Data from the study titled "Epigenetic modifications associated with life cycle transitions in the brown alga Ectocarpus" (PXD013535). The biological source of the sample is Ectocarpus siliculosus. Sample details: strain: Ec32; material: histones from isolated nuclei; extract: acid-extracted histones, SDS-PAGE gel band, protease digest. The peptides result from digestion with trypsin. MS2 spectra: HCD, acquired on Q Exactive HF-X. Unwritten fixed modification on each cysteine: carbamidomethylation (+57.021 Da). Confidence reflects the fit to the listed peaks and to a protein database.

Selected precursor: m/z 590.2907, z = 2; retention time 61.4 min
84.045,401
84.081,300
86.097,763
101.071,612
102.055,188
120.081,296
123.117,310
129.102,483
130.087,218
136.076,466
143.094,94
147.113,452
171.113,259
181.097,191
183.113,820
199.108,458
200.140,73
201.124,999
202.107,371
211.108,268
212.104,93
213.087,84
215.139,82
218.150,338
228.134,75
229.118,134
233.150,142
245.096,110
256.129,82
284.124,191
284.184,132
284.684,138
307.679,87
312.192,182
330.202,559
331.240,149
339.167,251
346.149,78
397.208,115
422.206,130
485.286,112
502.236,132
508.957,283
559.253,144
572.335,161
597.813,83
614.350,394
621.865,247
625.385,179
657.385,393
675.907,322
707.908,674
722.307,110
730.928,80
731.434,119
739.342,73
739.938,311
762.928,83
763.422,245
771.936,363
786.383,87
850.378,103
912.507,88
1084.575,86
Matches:
1. M(ox)PSAVGYQPTL, more likely than not, 80%
Matched peaks:
y2 233.150
y3 330.202
b2 245.096
b5 502.236
b6 559.253
b8 850.378
y2-H2O 215.139
y3-H2O 312.192
b2-CH4SO 181.097
b4-CH4SO 339.167
b8-CH4SO 786.383
imm. Q-NH3 84.045
imm. L/I 86.097
imm. Q 101.071
imm. Y 136.076